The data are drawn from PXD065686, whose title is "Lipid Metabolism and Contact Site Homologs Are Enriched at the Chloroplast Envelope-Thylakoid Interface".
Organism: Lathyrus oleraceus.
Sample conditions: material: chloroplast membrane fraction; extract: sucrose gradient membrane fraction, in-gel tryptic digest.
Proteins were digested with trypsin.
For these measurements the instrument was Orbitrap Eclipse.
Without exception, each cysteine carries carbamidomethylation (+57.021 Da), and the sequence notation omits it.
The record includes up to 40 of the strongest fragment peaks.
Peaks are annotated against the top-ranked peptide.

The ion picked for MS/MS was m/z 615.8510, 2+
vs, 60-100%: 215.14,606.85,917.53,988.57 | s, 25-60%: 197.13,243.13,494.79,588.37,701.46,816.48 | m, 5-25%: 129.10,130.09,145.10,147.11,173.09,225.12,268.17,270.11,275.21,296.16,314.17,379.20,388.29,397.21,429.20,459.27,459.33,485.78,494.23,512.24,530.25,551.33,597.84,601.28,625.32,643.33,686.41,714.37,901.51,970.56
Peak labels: 147.11 [y1 +K], 275.21 [y2 +K], 388.29 [y3 +L], 459.33 [y4 +A], 588.37 [y5 +E], 701.46 [y6 +I], 816.48 [y7 +D], 917.53 [y8 +T], 459.27 [y8++], 988.57 [y9 +A], 494.79 [y9++], 551.33 [y10++ +L], 243.13 [b2 +EL], 314.17 [b3 +A], 530.25 [b5 +TD], 643.33 [b6 +I], 129.10 [y1-H2O], 130.09 [y1-NH3], 970.56 [y9-H2O], 485.78 [y9-H2O++], 225.12 [b2-H2O], 296.16 [b3-H2O], 397.21 [b4-H2O], 512.24 [b5-H2O], 625.32 [b6-H2O], 215.14 [a2], 606.85 [prec-H2O++], 145.10 [int. AT-CO], 173.09 [int. AT], 429.20 [int. DIEA]
Putative peptide: ELATDIEALKK, 0.99
PTMs: none
Elemental formula: C54H95N13O19
Calculated monoisotopic mass: 1229.6867 Da
Share of listed intensity explained: 87%
Source protein: Cyanobacterial aminoacyl-tRNA synthetase CAAD domain-containing protein (KIW84_030197, A0A9D4XMP0)
Location: 192-202
Taxon: Pisum sativum
Stretches of unproven order: none